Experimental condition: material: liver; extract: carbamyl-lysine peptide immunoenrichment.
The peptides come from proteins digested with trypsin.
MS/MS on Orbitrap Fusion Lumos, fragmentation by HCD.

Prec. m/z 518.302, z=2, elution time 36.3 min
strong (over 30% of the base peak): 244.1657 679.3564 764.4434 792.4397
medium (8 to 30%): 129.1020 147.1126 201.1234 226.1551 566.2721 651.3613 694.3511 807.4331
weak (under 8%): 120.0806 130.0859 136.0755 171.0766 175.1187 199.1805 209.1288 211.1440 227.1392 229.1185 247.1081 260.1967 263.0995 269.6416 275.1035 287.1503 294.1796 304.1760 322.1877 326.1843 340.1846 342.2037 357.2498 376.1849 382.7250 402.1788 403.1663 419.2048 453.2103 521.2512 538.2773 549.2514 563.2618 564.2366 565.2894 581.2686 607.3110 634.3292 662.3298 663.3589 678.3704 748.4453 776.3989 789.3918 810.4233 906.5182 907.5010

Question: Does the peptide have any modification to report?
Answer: No.

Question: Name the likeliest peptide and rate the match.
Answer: FRDFLLPK
Probability: 99%

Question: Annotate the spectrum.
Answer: 792.4397 b6 | 244.1657 y2 | 764.4434 a6 | 679.3564 b5 | 651.3613 a5 | 147.1126 y1 | 226.1551 y2-H2O | 129.1020 y1-H2O | 566.2721 b4 | 419.2048 b3 | 120.0806 immonium F | 130.0859 y1-NH3 | 287.1503 b2-NH3 | 357.2498 y3 | 662.3298 b5-NH3 | 549.2514 b4-NH3 | 538.2773 a4 | 402.1788 b3-NH3 | 304.1760 b2 | 227.1392 y2-NH3 | 376.1849 internal DFL | 340.1846 b5^2 | 211.1440 internal LP

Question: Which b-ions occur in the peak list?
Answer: b2, b3, b4, b5 and b6.

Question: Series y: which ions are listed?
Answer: y1, y2 and y3.

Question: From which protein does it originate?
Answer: Cytochrome P450 2A4 (Cyp2a4, P15392), residues 380 to 387; it is shared, with other genes numbering 1.